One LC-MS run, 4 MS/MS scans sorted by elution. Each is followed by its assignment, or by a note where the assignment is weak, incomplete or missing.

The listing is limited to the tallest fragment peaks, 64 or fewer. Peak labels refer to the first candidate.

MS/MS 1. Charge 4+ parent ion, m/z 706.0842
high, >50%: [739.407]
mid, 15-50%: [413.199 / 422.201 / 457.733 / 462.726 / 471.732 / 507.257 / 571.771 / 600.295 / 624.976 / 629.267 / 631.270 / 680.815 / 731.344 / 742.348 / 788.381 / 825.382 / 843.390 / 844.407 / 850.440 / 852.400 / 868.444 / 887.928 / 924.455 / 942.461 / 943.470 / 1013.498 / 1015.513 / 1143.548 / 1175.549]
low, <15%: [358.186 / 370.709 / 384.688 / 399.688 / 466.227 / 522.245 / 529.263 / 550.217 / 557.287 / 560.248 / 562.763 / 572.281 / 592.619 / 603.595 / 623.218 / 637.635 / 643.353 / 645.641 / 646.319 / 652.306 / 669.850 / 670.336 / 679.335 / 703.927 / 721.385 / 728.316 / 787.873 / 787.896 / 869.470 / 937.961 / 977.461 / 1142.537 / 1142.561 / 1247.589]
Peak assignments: 413.20 b7-18^2, 422.20 b7^2, 462.73 b8-18^2, 471.73 b8^2, 507.26 b9^2, 562.76 b10-18^2, 571.77 b10^2, 629.27 b5, 670.34 b12-17^2, 742.35 b6, 825.38 b7-18, 843.39 b7, 924.46 b8-18, 942.46 b8, 1013.50 b9, 1142.54 b10
Putative peptide: AYHEQLTVAEITNAC[+57.0215]FEPANQM[+57.0215]VK
How sure: unlikely, 30%
Alternative assignments: AYHEQLTVAEITNAC[+57.0215]FE[+57.0215]PANQMVK (unlikely, 5%); something else (likely, 65%)
Too few site-determining ions to place the modification firmly.

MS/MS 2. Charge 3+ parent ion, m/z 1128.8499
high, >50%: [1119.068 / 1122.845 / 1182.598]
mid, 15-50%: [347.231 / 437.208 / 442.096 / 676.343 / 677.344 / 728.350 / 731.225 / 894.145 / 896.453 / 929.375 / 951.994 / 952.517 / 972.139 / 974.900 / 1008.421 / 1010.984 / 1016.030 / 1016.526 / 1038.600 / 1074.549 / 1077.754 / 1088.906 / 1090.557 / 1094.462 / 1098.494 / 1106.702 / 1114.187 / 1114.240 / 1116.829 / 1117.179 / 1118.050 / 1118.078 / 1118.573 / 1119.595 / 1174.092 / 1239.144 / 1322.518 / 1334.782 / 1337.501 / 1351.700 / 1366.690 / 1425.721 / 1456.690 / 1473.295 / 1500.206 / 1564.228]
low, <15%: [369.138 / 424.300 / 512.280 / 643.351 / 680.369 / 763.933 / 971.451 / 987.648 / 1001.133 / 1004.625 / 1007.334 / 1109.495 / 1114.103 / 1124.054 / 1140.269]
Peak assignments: 347.23 y3, 369.14 b3-18, 676.34 y15^2, 731.23 b6-18, 951.99 y20^2, 1008.42 b17-18^2, 1016.03 y21^2, 1016.53 y21^2 13C, 1094.46 b20-17^2, 1118.08 y23^2, 1118.57 y23^2 13C, 1119.07 y23^2 13C2, 1122.85 precursor-18^3, 1337.50 b11-17, 1351.70 y15, 1564.23 y30^2
Putative peptide: [+57.0215]-EAESC[+57.0215]DC[+57.0215]LQGFQLTHSLGGGTGSGM[+15.9949]GTLLISK
How sure: unlikely, 20%
Alternative assignments: [+57.0215]-EAESC[+57.0215]DC[+57.0215]LQGFQLTHSLGGGTGSGM[+15.9949]GTLLLSK (unlikely, 20%); something else (possible, 60%)
I/L variants: identical fragment masses.

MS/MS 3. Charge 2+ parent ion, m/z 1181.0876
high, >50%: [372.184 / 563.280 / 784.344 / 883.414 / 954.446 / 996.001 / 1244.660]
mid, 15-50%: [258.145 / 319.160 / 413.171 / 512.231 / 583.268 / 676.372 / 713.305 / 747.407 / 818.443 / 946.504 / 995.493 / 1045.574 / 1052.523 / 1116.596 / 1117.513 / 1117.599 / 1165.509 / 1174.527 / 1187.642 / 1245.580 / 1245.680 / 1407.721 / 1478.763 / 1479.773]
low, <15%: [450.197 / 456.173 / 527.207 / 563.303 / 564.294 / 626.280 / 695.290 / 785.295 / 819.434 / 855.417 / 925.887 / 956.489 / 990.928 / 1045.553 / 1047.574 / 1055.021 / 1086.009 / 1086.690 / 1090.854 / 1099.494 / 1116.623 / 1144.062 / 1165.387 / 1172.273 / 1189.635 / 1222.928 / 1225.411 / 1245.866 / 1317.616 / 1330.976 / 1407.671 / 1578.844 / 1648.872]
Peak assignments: 258.15 b2, 319.16 y3, 372.18 b3, 450.20 y4, 456.17 internal NPDE, 512.23 internal PDEAV, 563.28 y5, 583.27 internal PDEAVA, 676.37 y6, 695.29 b6-18, 713.31 b6, 747.41 y7, 784.34 b7, 818.44 y8, 855.42 a8, 883.41 b8, 946.50 y9, 954.45 b9, 995.49 y20^2, 996.00 y20^2 13C, 1045.57 y10, 1052.52 y21^2, 1099.49 b10-18, 1116.60 y11, 1117.51 b10, 1117.60 y11 13C, 1174.53 b11, 1187.64 y12, 1244.66 y13, 1245.58 b12, 1407.72 y14, 1478.76 y15, 1648.87 y17
Putative peptide: [+57.0215]-SINPDEAVAYGAAVQAAILMGDK
How sure: likely, 75%
Alternative assignments: something else (unlikely, 25%)

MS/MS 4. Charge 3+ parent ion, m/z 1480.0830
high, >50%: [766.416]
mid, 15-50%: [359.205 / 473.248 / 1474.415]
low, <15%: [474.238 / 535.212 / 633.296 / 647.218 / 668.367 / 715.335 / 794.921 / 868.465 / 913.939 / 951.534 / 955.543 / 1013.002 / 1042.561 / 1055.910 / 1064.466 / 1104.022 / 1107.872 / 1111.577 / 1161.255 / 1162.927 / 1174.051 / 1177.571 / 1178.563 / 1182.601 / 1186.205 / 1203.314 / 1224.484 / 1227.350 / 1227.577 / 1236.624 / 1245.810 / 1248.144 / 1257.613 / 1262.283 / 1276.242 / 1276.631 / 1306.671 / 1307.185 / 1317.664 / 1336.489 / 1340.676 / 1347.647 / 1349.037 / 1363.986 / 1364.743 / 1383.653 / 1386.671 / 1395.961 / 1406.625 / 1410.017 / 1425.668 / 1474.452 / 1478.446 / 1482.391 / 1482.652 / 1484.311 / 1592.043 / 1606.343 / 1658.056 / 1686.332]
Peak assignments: 359.21 y3, 473.25 y4, 766.42 y7, 955.54 b8, 1042.56 b18^2, 1177.57 y22^2, 1227.58 y11, 1248.14 b22-18^2, 1306.67 b23^2, 1340.68 y12
Putative peptide: THLYTLILNPDNSFEILVDQSVVNSGNLLNDMTPPVNPSR via the M+1 peak
How sure: unlikely, 25%
Alternative assignments: something else (likely, 75%)

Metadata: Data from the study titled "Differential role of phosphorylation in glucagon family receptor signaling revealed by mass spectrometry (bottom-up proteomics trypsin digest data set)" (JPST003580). This sample is of Homo sapiens origin. Protease for the digest: trypsin.